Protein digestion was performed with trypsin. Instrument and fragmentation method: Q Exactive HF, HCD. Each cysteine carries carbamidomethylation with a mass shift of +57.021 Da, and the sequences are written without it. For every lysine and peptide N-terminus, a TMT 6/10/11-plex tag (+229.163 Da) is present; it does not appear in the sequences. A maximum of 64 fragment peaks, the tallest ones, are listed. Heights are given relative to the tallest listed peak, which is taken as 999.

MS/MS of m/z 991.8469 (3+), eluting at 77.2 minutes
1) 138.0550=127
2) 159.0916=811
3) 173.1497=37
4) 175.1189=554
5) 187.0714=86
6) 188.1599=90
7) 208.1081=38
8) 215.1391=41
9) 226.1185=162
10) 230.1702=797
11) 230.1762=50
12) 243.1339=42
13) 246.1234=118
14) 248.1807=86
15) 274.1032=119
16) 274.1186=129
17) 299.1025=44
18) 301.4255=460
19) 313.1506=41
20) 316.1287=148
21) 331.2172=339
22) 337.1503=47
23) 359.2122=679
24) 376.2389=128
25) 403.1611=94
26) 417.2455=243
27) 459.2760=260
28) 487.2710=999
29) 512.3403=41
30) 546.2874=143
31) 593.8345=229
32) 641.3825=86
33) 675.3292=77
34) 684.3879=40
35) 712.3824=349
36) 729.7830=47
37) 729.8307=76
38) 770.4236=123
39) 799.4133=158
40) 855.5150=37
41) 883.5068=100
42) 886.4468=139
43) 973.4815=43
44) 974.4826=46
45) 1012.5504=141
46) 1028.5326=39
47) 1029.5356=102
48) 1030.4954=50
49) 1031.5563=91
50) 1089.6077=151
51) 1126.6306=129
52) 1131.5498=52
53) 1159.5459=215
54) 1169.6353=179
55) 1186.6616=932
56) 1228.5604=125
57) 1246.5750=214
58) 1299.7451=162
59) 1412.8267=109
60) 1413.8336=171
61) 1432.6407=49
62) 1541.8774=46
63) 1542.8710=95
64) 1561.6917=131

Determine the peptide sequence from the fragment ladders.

The neutral mass calculated from the precursor m/z 991.8469 and charge 3+ is 2972.519 Da.

Stepping through the y ions from the C-terminus, beginning from water plus a proton (19.018):
y1 175.1189: +156.1011 = R
y3 417.2455: +242.1266 = a gap (could be E + L/I, in either order)
y4 546.2874: +129.0419 = E
y5 675.3292: +129.0418 = E
y7 1089.6077: +414.2785 = a gap (could be G + K(+229.16), in either order)
y8 1186.6616: +97.0539 = P
y9 1299.7451: +113.0835 = L/I
y10 1412.8267: +113.0816 = L/I
y11 1541.8774: +129.0507 = E
Gap from the last y ion to MH+: 1431.65 = a stretch that the mass alone does not identify

b series, read from the N-terminus, beginning at a proton (1.007):
b1 359.2122: +358.2049 = E with the terminal +229.16
b2 487.2710: +128.0588 = Q
b4 712.3824: +225.1114 = a gap (could be P + Q, in either order)
b5 799.4133: +87.0309 = S
b6 886.4468: +87.0335 = S
b7 973.4815: +87.0347 = S
b8 1030.4954: +57.0139 = G
b9 1159.5459: +129.0505 = E
b10 1246.5750: +87.0291 = S
b11 1432.6407: +186.0657 = W
b12 1561.6917: +129.0510 = E

Result: EQ[225.1114 Da]SSSGESWELLP[414.2785 Da]EE[242.1266 Da]R, incomplete where a mass is shown. I and L are not distinguished.

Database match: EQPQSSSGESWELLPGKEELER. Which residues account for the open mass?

The gap of 225.1114 is PQ, calculated 225.111.
The gap of 414.2785 is GK[+229.1629], calculated 414.279.
The gap of 242.1266 is LE, calculated 242.127.
Whole peptide: calculated 2972.513 Da, measured 2972.519.

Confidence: confident, 99%
Peak assignments:
b2	487.2710
y8	1186.6616
Imm-W	159.0916
tag ion	230.1702
b1	359.2122
y1	175.1189
b4	712.3824
a1	331.2172
a2	459.2760
y3	417.2455
y8^2	593.8345
b9	1159.5459
b10	1246.5750
y8-NH3	1169.6353
y10 13C	1413.8336
y9	1299.7451
int. QP	226.1185
b5	799.4133
y7	1089.6077
int. WE	316.1287
y4	546.2874
b6	886.4468
b12	1561.6917
int. SW	274.1186
b10-H2O	1228.5604
int. PGKEE	770.4236
int. SGE	274.1032
int. SW-CO	246.1234
y10	1412.8267
int. PGKEEL	883.5068
int. ESW	403.1611
int. GE	187.0714
int. PGKE	641.3825
y5	675.3292
a9	1131.5498
b8	1030.4954
b11	1432.6407
y11	1541.8774
b7 13C	974.4826
b7	973.4815
int. EL	243.1339
int. PQS	313.1506
int. EL-CO	215.1391
int. PGK	512.3403
a4	684.3879